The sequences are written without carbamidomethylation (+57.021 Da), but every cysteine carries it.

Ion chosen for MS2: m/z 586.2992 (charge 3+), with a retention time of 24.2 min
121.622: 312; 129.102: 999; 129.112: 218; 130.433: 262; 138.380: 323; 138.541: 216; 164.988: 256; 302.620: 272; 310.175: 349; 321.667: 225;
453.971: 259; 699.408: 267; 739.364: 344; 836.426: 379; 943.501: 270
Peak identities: 739.364 is y6; 836.426 is y7; 129.112 is immonium R
Possible sequences:
1) KDEYSVKAPSTFQTR: about even, 60%
Measured neutral mass: 1755.876 Da

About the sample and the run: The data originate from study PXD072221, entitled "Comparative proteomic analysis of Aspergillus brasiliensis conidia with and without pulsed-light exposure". Sample source (organism): Aspergillus brasiliensis CBS 101740. The sample: strain: CBS 101740; material: conidia; treatment: pulsed light; dose: 1.24 J/cm2. Digestion was done with trypsin. Measured on Q Exactive HF.